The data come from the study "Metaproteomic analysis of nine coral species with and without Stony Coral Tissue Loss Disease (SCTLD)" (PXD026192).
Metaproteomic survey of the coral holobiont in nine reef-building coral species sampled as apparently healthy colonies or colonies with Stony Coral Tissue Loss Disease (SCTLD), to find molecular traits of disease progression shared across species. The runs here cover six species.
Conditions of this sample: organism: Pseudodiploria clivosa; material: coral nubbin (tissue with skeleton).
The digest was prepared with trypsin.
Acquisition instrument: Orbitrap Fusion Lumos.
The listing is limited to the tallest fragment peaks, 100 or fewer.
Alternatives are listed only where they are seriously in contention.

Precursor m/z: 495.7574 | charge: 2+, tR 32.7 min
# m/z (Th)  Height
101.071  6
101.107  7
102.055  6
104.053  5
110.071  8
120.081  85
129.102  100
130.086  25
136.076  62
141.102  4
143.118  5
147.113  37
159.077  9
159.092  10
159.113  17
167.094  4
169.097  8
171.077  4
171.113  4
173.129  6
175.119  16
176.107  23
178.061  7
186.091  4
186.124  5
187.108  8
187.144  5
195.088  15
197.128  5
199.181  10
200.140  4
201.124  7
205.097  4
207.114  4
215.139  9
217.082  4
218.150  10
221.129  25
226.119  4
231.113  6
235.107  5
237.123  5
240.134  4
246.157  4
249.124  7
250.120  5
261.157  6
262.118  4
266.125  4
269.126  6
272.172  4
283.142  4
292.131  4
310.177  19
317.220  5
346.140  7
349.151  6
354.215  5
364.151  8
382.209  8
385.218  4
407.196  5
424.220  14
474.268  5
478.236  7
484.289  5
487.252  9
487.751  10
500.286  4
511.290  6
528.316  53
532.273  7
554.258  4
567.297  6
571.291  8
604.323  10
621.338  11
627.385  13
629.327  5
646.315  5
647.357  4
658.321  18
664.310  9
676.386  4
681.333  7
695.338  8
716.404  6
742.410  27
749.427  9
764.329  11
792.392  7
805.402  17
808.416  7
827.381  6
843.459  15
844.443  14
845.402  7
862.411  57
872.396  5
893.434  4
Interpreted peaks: 147.113 y(1) +K, 310.177 y(2) +Y, 424.220 y(3) +N, 571.291 y(4) +F, 658.321 y(5) +S, 805.402 y(6) +F, 862.411 y(7) +G, 186.124 b(2) +KG, 567.297 b(5) +FSF, 681.333 b(6) +N, 129.102 y(1)-H2O, 130.086 y(1)-NH3, 407.196 y(3)-NH3, 554.258 y(4)-NH3, 169.097 b(2)-NH3, 664.310 b(6)-NH3, 827.381 b(7)-NH3, 101.107 a(1), 487.252 prec-NH3++, 292.131 internal GFS, 349.151 internal SFN, 120.081 imm. F, 136.076 imm. Y, 487.751 prec-NH3++ isotope
Candidate: KGFSFNYK
How sure: almost certain
Modified residues: none; Chemical formula: C48H67N11O12; Calculated mass: 989.4971 Da; Error: +3.2 ppm; Bonds covered: 7 of 7; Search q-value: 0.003; Precursor neutral mass: 989.500 Da; Specificity: one end was not made by the enzyme